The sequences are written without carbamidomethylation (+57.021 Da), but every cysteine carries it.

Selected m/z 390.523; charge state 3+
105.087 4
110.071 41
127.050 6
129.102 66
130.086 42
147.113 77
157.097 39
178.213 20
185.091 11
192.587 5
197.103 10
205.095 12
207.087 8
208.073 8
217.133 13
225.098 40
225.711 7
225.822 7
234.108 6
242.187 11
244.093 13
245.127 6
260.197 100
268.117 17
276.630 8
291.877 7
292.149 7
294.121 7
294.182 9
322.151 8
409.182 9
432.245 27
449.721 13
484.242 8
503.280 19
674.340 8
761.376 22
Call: SPSHSGNAGDLK [almost certain, 99%]
Formula: C47H76N16O19
Calculated monoisotopic mass: 1168.5473 Da
Backbone bonds with an ion: 8 of 11
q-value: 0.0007
Observed mass: 1168.547 Da
Order not shown by the fragments: S1-P2, G6-N7, G9-D10
Assigned peaks:
| m/z | ion |
|---|---|
| 260.197 | y2 |
| 147.113 | y1 |
| 129.102 | y1-H2O |
| 130.086 | y1-NH3 |
| 110.071 | immonium H |
| 225.098 | int SH |
| 157.097 | a2 |
| 432.245 | y4 |
| 761.376 | y8 |
| 503.280 | y5 |
| 268.117 | b6-H2O^2 |
| 244.093 | int AGD |
| 449.721 | y9^2 |
| 205.095 | b4^2 |
| 185.091 | b2 |
| 242.187 | y2-H2O |
| 197.103 | int SH-CO |
| 409.182 | b4 |
| 674.340 | y7 |
| 322.151 | int PSH |
| 207.087 | int SH-H2O |

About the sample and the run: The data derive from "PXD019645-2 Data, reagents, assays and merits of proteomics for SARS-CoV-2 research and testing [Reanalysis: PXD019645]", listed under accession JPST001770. Proteins were digested with trypsin. Note that the instrument was Orbitrap Fusion Lumos.